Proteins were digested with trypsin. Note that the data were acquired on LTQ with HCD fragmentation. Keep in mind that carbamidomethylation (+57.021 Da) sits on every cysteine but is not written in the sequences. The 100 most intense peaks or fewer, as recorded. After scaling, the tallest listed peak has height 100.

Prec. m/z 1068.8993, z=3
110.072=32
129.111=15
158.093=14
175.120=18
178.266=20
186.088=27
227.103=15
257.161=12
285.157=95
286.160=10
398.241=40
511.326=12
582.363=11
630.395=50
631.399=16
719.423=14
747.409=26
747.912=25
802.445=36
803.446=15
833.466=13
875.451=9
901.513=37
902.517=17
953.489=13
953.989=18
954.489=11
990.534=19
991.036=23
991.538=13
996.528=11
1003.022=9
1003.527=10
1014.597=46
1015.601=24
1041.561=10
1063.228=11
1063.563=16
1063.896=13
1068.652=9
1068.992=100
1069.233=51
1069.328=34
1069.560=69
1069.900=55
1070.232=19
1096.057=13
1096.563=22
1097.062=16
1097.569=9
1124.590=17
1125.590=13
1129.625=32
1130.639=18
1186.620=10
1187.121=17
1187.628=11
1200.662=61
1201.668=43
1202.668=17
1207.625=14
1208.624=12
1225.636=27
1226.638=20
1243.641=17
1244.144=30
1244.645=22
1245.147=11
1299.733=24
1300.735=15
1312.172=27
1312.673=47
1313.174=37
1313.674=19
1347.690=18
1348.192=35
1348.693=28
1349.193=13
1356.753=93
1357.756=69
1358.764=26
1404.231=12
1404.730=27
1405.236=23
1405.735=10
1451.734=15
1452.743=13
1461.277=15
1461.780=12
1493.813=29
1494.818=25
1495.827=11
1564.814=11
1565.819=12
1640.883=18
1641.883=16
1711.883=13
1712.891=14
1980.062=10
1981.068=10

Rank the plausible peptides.
NAVILAHNYQTPEIFHGVADIVGDSLALAR (99%)

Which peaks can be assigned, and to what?
ion	m/z
b3	285.157
y14	1356.753
y14 M+1	1357.756
y12	1200.662
y6	630.395
y24++ M+1	1312.673
y10	1014.597
y12 M+1	1201.668
b4	398.241
y24++ M+2	1313.174
y9	901.513
y8	802.445
y25++ M+1	1348.192
y11	1129.625
imm(H)	110.072
y23++ M+1	1244.144
y15	1493.813
y25++ M+2	1348.693
b2	186.088
y26++ M+1	1404.730
y24++	1312.172
b11	1225.636
y14 M+2	1358.764
y15++	747.409
y15++ M+1	747.912
y15 M+1	1494.818
y10 M+1	1015.601
y13	1299.733
y19++ M+1	991.036
y26++ M+2	1405.236
y23++ M+2	1244.645
b20++ M+1	1096.563
b11 M+1	1226.638
y24++ M+3	1313.674
y19++	990.534
y25++	1347.690
y16	1640.883
y1	175.120
b17++ M+1	953.989
y12 M+2	1202.668
b10	1124.590
y23++	1243.641
y22++ M+1	1187.121
y9 M+1	902.517
y6 M+1	631.399
precursor-NH3+++ M+1	1063.563
b20++ M+2	1097.062
y16 M+1	1641.883
y13 M+1	1300.735
y8 M+1	803.446
b13	1451.734
internal PE	227.103
a2	158.093
b15 M+1	1712.891
b7	719.423
b11-H2O	1207.625
b8	833.466
b15	1711.883
b20++	1096.057
precursor-NH3+++ M+2	1063.896
y19++ M+2	991.538
b13 M+1	1452.743
b10 M+1	1125.590
b17++	953.489
y25++ M+3	1349.193
b5	511.326
a3	257.161
b14 M+1	1565.819
y26++	1404.231
b11-H2O M+1	1208.624
y22++ M+2	1187.628
b9	996.528
b17++ M+2	954.489
y15 M+2	1495.827
y23++ M+3	1245.147
b14	1564.814
b6	582.363
precursor-NH3+++	1063.228
b3 M+1	286.160
y22++	1186.620
y26++ M+3	1405.735
y19	1980.062
y19 M+1	1981.068
b18++ M+1	1003.527
b20++ M+3	1097.569
b18++	1003.022

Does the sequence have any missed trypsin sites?
Missed sites: 0.